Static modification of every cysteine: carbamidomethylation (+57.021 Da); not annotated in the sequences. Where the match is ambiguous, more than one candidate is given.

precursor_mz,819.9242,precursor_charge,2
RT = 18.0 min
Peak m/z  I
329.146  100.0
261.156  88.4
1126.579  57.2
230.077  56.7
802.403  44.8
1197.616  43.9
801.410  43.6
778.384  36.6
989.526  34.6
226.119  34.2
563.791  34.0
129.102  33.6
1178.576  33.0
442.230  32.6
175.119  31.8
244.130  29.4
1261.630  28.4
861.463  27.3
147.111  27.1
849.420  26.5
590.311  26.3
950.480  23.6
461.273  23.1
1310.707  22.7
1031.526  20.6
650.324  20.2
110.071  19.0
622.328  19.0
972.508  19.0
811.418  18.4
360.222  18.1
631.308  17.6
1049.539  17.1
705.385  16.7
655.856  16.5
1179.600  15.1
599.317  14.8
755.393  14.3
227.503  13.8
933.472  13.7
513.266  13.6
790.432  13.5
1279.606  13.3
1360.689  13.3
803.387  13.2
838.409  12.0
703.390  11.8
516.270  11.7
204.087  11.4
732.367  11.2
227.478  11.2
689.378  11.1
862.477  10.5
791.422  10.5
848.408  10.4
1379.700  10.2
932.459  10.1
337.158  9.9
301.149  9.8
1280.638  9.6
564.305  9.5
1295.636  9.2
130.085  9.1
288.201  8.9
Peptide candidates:
- NDVLAHQATVETVNK [0.99]
PTMs: none
Formula: C69H115N21O25
Theoretical neutral mass: 1637.8373 Da
Cleavages seen: 13 of 14
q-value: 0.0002
Source protein: Microtubule actin crosslinking factor 1 (MACF1, A0AAA9T0L5)
Order taken from the database: N1-D2
Peak identities: {"y1": 147.11, "y2": 261.16, "y3": 360.22, "y4": 461.27, "y5": 590.31, "y6": 689.38, "y7": 790.43, "y8": 861.46, "y9": 989.53, "y10": 1126.58, "y10++": 563.79, "y11": 1197.62, "y11++": 599.32, "y12": 1310.71, "y12++": 655.86, "y13++": 705.39, "b2": 230.08, "b3": 329.15, "b4": 442.23, "b5": 513.27, "b6": 650.32, "b7": 778.38, "b8": 849.42, "b9": 950.48, "b10": 1049.54, "b11": 1178.58, "b12": 1279.61, "y1-H2O": 129.10, "y1-NH3": 130.09, "y2-NH3": 244.13, "y9-NH3": 972.51, "y11-H2O": 1179.60, "b9-H2O": 932.46, "b10-H2O": 1031.53, "b10-H2O++": 516.27, "b12-H2O": 1261.63, "b12-H2O++": 631.31, "b13-H2O": 1360.69, "a3": 301.15, "a6": 622.33, "parent-NH3++": 811.42, "H immonium": 110.07}

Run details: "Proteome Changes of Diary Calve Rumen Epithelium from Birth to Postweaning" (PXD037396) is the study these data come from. Sample from Bos taurus. Sample conditions: strain: Holstein; material: rumen epithelium. The peptides result from digestion with trypsin. Instrument: Q Exactive HF; fragmentation: HCD.